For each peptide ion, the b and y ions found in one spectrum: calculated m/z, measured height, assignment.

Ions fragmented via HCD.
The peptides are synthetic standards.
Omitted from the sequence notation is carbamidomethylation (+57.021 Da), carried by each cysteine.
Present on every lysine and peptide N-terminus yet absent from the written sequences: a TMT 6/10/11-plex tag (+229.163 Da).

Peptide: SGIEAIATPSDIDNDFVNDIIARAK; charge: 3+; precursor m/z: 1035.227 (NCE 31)
(450.813, 75) <y6(2+)>
(487.308, 25) <b3>
(616.350, 50) <b4>
(687.387, 50) <b5>
(688.417, 100) <y10(2+)>
(800.472, 75) <b6>
(802.952, 75) <y12(2+)>
(871.509, 75) <b7>
(917.007, 50) <y14(2+)>
(972.556, 100) <b8>
(1066.563, 100) <y17(2+)>
(1117.087, 50) <y18(2+)>
(1129.689, 25) <y8>
(1152.605, 50) <y19(2+)>
(1271.668, 25) <b11>

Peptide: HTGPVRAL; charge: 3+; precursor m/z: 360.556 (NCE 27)
(132.102, 9) <y1>
(184.118, 30) <b1(2+)>
(203.139, 1) <y2>
(234.642, 27) <b2(2+)>
(263.153, 21) <b3(2+)>
(278.184, 69) <y5(2+)>
(306.695, 12) <y6(2+)>
(311.679, 2) <b4(2+)>
(357.219, 4) <y7(2+)>
(359.240, 14) <y3>
(367.229, 80) <b1>
(439.264, 2) <b6(2+)>
(458.309, 35) <y4>
(468.277, 8) <b2>
(474.782, 2) <b7(2+)>
(525.298, 17) <b3>
(555.361, 100) <y5>
(612.383, 50) <y6>
(622.351, 2) <b4>
(713.430, 6) <y7>

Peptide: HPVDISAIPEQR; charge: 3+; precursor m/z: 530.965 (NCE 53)
(175.119, 20) <y1>
(184.118, 6) <b1(2+)>
(232.645, 3) <b2(2+)>
(265.140, 1) <y4(2+)>
(282.179, 3) <b3(2+)>
(303.178, 26) <y2>
(339.692, 22) <b4(2+)>
(367.229, 100) <b1>
(432.220, 4) <y3>
(464.282, 3) <b2>
(529.273, 13) <y4>
(563.350, 3) <b3>
(642.357, 1) <y5>
(678.377, 10) <b4>
(713.394, 1) <y6>
(800.426, 1) <y7>

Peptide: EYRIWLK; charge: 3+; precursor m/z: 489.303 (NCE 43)
(339.692, 42) <b3(2+)>
(359.213, 54) <b1>
(376.276, 100) <y1>
(396.234, 5) <b4(2+)>
(472.816, 3) <y5(2+)>
(489.360, 73) <y2>
(522.276, 23) <b2>
(545.816, 5) <b6(2+)>
(554.347, 30) <y6(2+)>
(675.439, 29) <y3>
(678.377, 3) <b3>
(788.523, 10) <y4>
(791.461, 1) <b4>
(977.541, 1) <b5>
(1090.625, 2) <b6>

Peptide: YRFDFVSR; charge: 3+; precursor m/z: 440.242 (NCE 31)
(175.119, 23) <y1>
(254.648, 1) <y4(2+)>
(262.151, 17) <y2>
(275.171, 3) <b2(2+)>
(348.705, 3) <b3(2+)>
(361.219, 24) <y3>
(406.219, 100) <b4(2+)>
(479.753, 26) <b5(2+)>
(508.288, 69) <y4>
(529.287, 16) <b6(2+)>
(572.803, 11) <b7(2+)>
(623.315, 27) <y5>
(696.403, 2) <b3>
(770.383, 7) <y6>
(811.430, 4) <b4>
(958.498, 5) <b5>

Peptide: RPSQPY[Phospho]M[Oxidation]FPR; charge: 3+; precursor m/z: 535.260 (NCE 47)
(175.119, 100) <y1>
(193.639, 14) <b1(2+)>
(210.124, 5) <y3(2+)>
(242.166, 23) <b2(2+)>
(272.172, 71) <y2>
(285.682, 26) <b3(2+)>
(349.711, 86) <b4(2+)>
(386.271, 27) <b1>
(398.237, 78) <b5(2+)>
(419.240, 34) <y3>
(483.324, 5) <b2>
(519.752, 70) <b6(2+)>
(570.356, 32) <b3>
(698.415, 23) <b4>

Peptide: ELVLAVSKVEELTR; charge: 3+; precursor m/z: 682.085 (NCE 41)
(175.119, 69) <y1>
(276.167, 4) <y2>
(359.213, 74) <b1>
(389.251, 30) <y3>
(472.297, 72) <b2>
(518.293, 31) <y4>
(571.365, 100) <b3>
(595.851, 8) <y8(2+)>
(645.385, 13) <y9(2+)>
(647.336, 16) <y5>
(649.926, 29) <b8(2+)>
(680.904, 22) <y10(2+)>
(684.449, 73) <b4>
(699.460, 17) <b9(2+)>
(737.446, 35) <y11(2+)>
(746.404, 19) <y6>
(755.486, 56) <b5>
(763.982, 44) <b10(2+)>
(786.980, 28) <y12(2+)>
(828.503, 54) <b11(2+)>
(843.522, 37) <y13(2+)>
(854.555, 19) <b6>
(885.045, 5) <b12(2+)>
(935.569, 21) <b13(2+)>
(941.587, 7) <b7>
(1190.694, 19) <y8>
(1289.763, 16) <y9>
(1360.800, 25) <y10>
(1473.884, 17) <y11>

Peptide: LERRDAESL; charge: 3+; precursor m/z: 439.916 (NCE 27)
(132.102, 58) <y1>
(219.134, 75) <y2>
(314.703, 6) <b3(2+)>
(392.753, 13) <b4(2+)>
(419.214, 7) <y4>
(423.725, 100) <y7(2+)>
(450.267, 84) <b5(2+)>
(472.297, 45) <b2>
(485.785, 13) <b6(2+)>
(550.307, 33) <b7(2+)>
(593.823, 16) <b8(2+)>

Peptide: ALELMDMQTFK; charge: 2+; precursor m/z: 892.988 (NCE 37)
(301.207, 76) <b1>
(376.276, 100) <y1>
(414.291, 42) <b2>
(523.344, 34) <y2>
(543.334, 97) <b3>
(624.392, 32) <y3>
(656.418, 53) <b4>
(752.450, 19) <y4>
(787.459, 24) <b5>
(883.491, 46) <y5>
(902.485, 83) <b6>
(998.518, 24) <y6>
(1033.526, 19) <b7>
(1129.558, 20) <y7>
(1161.584, 20) <b8>
(1242.642, 17) <y8>
(1262.632, 10) <b9>
(1371.685, 14) <y9>
(1409.701, 5) <b10>
(1484.769, 10) <y10>